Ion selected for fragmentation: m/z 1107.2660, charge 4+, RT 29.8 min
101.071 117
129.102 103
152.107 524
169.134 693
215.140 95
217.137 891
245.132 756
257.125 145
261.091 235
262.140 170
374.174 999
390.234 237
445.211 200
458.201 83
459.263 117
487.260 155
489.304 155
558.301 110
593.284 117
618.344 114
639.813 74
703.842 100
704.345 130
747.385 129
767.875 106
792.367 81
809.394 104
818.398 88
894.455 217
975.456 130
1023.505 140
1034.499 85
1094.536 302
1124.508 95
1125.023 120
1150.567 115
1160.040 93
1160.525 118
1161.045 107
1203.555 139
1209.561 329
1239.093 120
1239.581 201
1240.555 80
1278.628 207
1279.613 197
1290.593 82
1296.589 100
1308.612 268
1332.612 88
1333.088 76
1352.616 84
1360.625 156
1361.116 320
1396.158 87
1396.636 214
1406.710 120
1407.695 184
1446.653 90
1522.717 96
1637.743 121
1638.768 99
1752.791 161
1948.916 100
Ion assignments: 262.140 (y2 +DK), 390.234 (y3 +K), 489.304 (y4 +V), 618.344 (y5 +E), 747.385 (y6 +E), 894.455 (y7 +F), 1023.505 (y8 +E), 1094.536 (y9 +A), 1209.561 (y10 +D), 1308.612 (y11 +V), 1407.695 (y12 +V), 704.345 (y12^2), 1522.717 (y13 +D), 1637.743 (y14 +D), 1752.791 (y15 +D), 1948.916 (y16 +K[+68.0262]), 1124.508 (y19^2 +NNA), 1160.040 (y20^2 +A), 1203.555 (y21^2 +S), 1239.093 (y22^2 +A), 1296.589 (y23^2 +D), 1360.625 (y25^2 +GA), 1396.158 (y26^2 +A), 1446.653 (y27^2 +T), 1638.768 (y30^2 +QQQ), 245.132 (b2 +LM), 374.174 (b3 +E), 487.260 (b4 +I), 558.301 (b5 +A), 1150.567 (b10), 1278.628 (b11 +Q), 639.813 (b11^2), 1406.710 (b12 +Q), 703.842 (b12^2), 767.875 (b13^2 +Q), 818.398 (b14^2 +T), 975.456 (b18^2), 1239.581 (b24^2), 129.102 (y1-H2O), 809.394 (b14-H2O^2), 217.137 (a2), 459.263 (a4), 257.125 (int QQ), 261.091 (int ME), 445.211 (int MEIA), 101.071 (immonium Q), 1361.116 (y25^2 isotope)
Sequence: LMEIAQQQHAQQQTAGADASANNAK[+68.0262]DDDVVDAEFEEVKDK, 0.99
PTMs: crotonylation on K25
Chemical formula: C184H289N53O72S
Precursor error: +1.0 ppm
Bonds covered: 30 of 39
Protein: Chaperone protein DnaK (dnaK, P0A6Z0)
Residues: 598-637
Protein's organism: Escherichia coli
Neutral mass: 4425.035 Da

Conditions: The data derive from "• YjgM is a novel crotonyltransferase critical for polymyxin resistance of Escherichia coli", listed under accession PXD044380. Taxonomy: Escherichia coli. Experimental condition: material: whole-cell protein; genotype: wild type; extract: crotonyl-lysine peptide enrichment. The peptides result from digestion with trypsin. Fragmentation: HCD; instrument: Q Exactive.